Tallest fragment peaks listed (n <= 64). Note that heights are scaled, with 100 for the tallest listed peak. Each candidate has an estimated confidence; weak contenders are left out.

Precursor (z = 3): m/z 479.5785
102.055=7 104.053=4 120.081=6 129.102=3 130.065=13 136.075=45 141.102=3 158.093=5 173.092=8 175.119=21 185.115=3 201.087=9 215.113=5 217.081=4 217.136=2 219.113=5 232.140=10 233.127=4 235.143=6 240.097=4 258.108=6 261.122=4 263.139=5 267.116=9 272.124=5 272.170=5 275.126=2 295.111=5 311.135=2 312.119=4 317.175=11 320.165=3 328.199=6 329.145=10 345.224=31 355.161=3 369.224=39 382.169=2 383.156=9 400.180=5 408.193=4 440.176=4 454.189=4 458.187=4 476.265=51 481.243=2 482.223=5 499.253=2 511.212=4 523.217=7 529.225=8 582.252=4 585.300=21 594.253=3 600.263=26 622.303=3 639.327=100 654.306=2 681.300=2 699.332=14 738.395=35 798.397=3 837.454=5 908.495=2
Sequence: AEQEAAVVYMLGR
Confidence in the match: high
Precursor error: +0.5 ppm
Bond coverage: 11 of 12
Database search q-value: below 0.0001
Neutral mass: 1435.714 Da
Ions assigned: 639.327 y5+, 476.265 y4+, 136.075 imm. Y, 738.395 y6+, 345.224 y3+, 600.263 b6+, 175.119 y1+, 699.332 b7+, 329.145 b3+, 232.140 y2+, 267.116 YM-CO internal, 201.087 b2+, 173.092 a2+, 529.225 b5+, 102.055 imm. E, 328.199 y3-NH3+, 258.108 EQ internal, 235.143 VY-CO internal, 158.093 y1-NH3+, 295.111 YM internal, 400.180 QEAA internal, 215.113 y2-NH3+, 272.124 EAA internal, 263.139 VY internal, 104.053 imm. M, 408.193 YML internal, 312.119 b3-NH3+, 440.176 b4-H2O+, 582.252 b6-H2O+, 511.212 b5-H2O+, 240.097 EQ-H2O internal, 458.187 b4+, 798.397 b8+, 320.165 y5++, 622.303 y5-NH3+, 908.495 y8+, 311.135 b3-H2O+

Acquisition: The sample comes from Sordaria macrospora. The sample: strain: R19027 (wild type); genotype: wild type; genome: PRJNA391581; material: mycelium; time: 7 days; medium: BMM liquid medium; method: trypsin digestion, pH 8. Protein cleavage by trypsin.